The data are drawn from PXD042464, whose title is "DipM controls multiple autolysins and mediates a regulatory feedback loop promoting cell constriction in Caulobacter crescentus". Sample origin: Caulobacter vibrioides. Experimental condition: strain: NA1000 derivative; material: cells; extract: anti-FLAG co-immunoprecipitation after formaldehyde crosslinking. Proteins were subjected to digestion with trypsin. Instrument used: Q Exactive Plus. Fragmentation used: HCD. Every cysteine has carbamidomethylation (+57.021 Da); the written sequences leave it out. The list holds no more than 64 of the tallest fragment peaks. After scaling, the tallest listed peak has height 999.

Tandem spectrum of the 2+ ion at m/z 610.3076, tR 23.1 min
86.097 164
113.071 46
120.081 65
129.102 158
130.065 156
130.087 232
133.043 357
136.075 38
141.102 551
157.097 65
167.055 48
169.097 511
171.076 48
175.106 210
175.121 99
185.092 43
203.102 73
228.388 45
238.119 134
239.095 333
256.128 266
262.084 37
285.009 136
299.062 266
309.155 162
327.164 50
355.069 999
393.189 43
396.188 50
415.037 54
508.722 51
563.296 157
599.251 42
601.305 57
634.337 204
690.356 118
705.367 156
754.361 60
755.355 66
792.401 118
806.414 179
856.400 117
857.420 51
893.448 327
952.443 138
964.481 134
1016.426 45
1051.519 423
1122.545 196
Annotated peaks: {"175.121": "y1 +R", "393.189": "y3 +MS", "563.296": "y5 +GL", "634.337": "y6 +A", "705.367": "y7 +A", "806.414": "y8 +T", "893.448": "y9 +S", "964.481": "y10 +A", "1051.519": "y11 +S", "1122.545": "y12 +A", "169.097": "b2 +PA", "256.128": "b3 +S", "327.164": "b4 +A", "238.119": "b3-18", "309.155": "b4-18", "396.188": "b5-18", "141.102": "a2", "601.305": "precursor-18^2+", "86.097": "imm L/I"}
Candidates:
1. PASASTAAGLMSR: 99%
Modified residues: none | Formula: C49H86N16O18S | Precursor mass error: -1.7 ppm | Share of listed intensity explained: 48% | Cleavages seen: 10 of 12 | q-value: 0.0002 | Protein's organism: Caulobacter vibrioides